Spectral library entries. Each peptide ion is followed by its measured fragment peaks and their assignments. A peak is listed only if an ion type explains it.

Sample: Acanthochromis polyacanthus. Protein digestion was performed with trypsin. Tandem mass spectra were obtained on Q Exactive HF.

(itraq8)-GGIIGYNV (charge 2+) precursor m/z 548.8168
[
136.076, 100 = immonium Y
215.103, 20 = y2-NH3
232.129, 15 = y2
305.210, 18 = intact tag
362.232, 10 = b1
419.253, 34 = b2
504.342, 24 = a3
532.338, 55 = b3
645.419, 16 = b4
702.439, 32 = b5
865.508, 5 = b6
]
Reliability: very high, 99%

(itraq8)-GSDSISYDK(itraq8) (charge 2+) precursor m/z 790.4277
[
136.076, 8 = immonium Y
305.210, 50 = intact tag
362.234, 29 = b1
449.265, 6 = b2
451.316, 100 = y1
564.291, 71 = b3
566.342, 16 = y2
651.327, 32 = b4
729.399, 6 = y3
736.416, 15 = a5
746.396, 7 = b5-H2O
764.406, 27 = b5
816.437, 22 = y4
833.418, 16 = b6-H2O
851.432, 8 = b6
996.497, 6 = b7-H2O
1016.555, 27 = y6
1129.524, 35 = b8
]
Reliability: very high, 99%

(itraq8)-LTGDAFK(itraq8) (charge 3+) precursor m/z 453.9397
[
274.103, 6 = internal-TGD
305.209, 25 = intact tag
390.299, 3 = a1
418.294, 22 = b1
451.315, 100 = y1
576.358, 2 = b3
598.385, 10 = y2
673.379, 3 = b4-H2O
691.389, 24 = b4
762.431, 7 = b5
]
Reliability: very high, 98%

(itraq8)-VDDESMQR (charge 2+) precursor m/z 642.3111
[
101.071, 6 = immonium Q
102.055, 7 = immonium E
104.053, 5 = immonium M
112.087, 13 = immonium R-NH3
157.109, 3 = y1-H2O
158.093, 17 = y1-NH3
175.119, 100 = y1
286.150, 13 = y2-NH3
303.178, 6 = y2
305.210, 15 = intact tag
404.279, 19 = b1
417.190, 2 = y3-NH3
519.303, 15 = b2
521.248, 16 = y4
632.278, 2 = y5-H2O
634.331, 12 = b3
650.291, 28 = y5
763.376, 5 = b4
765.317, 24 = y6
850.405, 9 = b5
880.343, 17 = y7
]
Reliability: very high, 99%

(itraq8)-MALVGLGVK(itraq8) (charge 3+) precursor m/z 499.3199
[
104.053, 2 = immonium M
129.102, 34 = internal-VG-CO
143.118, 16 = internal-GL-CO
157.097, 13 = internal-VG
171.113, 16 = internal-GL
228.134, 8 = internal-GLG
436.252, 29 = b1
451.316, 100 = y1
479.291, 4 = a2
507.289, 79 = b2
550.385, 21 = y2
592.378, 11 = a3
607.405, 45 = y3
620.372, 68 = b3
719.442, 14 = b4
776.462, 43 = b5
946.575, 7 = b7
]
Reliability: very high, 99%